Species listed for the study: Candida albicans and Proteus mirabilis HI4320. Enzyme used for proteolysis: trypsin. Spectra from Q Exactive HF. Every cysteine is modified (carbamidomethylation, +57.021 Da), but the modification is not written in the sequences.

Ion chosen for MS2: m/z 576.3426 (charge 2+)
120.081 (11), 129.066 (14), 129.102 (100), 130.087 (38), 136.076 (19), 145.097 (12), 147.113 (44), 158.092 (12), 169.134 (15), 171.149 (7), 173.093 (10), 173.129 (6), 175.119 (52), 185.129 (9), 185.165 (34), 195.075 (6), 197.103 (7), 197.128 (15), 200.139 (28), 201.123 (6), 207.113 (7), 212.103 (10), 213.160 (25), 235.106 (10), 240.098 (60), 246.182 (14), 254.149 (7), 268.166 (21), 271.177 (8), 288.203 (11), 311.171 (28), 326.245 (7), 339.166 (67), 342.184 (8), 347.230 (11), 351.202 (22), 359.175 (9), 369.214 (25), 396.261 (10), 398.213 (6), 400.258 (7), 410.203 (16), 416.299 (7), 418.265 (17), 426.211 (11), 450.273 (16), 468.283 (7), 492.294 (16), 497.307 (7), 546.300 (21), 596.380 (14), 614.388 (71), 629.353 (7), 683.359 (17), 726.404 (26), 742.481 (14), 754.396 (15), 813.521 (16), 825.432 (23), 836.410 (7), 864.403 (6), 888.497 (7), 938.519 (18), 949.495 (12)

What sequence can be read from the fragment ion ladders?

The precursor has m/z 576.3426 and charge 2+, which gives a neutral mass of 1150.671 Da.

y series, read from the C-terminus, starting from water plus a proton (19.018):
y1 147.113: +128.095 = K
y2 246.182: +99.069 = V
y3 347.230: +101.048 = T
y4 418.265: +71.035 = A
y6 614.388: +196.123 = a gap consistent with P + V
y7 742.481: +128.093 = K
y8 813.521: +71.040 = A
Difference between MH+ and the last y ion: 338.16 = a gap (residues unknown)

The b ladder begins at 1.007 (a proton) and is read from the N-terminus:
b 240.098: +239.091 = a gap (residues unknown)
b 339.166: +99.068 = V
b 410.203: +71.037 = A

That gives <239.091>VAK<196.123>ATVK; these steps do not settle the rest.

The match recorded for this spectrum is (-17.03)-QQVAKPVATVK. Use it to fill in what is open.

- (-17.03)-QQ: calculated 239.091, observed 239.091
- PV: calculated 196.121, observed 196.123
Its calculated mass is 1150.671 Da, and the precursor gives 1150.671.

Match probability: 99%
Explained peaks:
129.102,y1-H2O
614.388,y6
339.166,b3
240.098,b2
147.113,y1
130.087,y1-NH3
311.171,a3
369.214,internal PVAT
268.166,internal PVA
418.265,y4
410.203,b4
813.521,y8
246.182,y2
596.380,y6-H2O
742.481,y7
347.230,y3
396.261,internal VAKP
212.103,a2
888.497,b9-H2O
468.283,internal PVATV
400.258,y4-H2O